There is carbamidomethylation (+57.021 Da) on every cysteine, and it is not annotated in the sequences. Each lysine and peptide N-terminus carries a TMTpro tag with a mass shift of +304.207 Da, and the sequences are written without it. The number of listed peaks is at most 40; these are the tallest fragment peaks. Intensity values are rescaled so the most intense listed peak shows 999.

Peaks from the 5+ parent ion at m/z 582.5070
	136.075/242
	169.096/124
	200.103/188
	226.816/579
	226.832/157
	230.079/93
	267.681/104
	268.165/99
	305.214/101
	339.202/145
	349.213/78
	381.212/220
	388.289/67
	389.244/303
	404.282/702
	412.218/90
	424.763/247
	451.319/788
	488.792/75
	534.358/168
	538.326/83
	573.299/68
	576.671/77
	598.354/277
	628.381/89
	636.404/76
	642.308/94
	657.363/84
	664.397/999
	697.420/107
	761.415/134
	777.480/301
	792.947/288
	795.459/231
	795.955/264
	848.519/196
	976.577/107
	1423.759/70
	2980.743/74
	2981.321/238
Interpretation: VPYIAQVMNDAPAVASTDYM[Oxidation]K (probable)
Molecular formula: C117[13C]14H208N26[15N]4O39S2
Intensity explained: 62%
Backbone bonds with an ion: 8 of 20
Residues whose order the peaks leave open: P2-Y3, V7-D18
Peak labels:
immonium Y 136.075
internal AP 169.096
internal AQ 200.103
internal ND 230.079
internal PAV 268.165
whole tag 305.214
internal APAV 339.202
y3-CH4SO++ 349.213
y3++ 381.212
b1+ 404.282
y1+ 451.319
y2-CH4SO+ 534.358
internal PYIAQ 573.299
y2+ 598.354
a3+ 636.404
b3+ 664.397
y3-CH4SO+ 697.420
y3+ 761.415
b4+ 777.480
b5+ 848.519
b6+ 976.577

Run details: For digestion, trypsin was used. What were the spectra measured on? Orbitrap Fusion Lumos.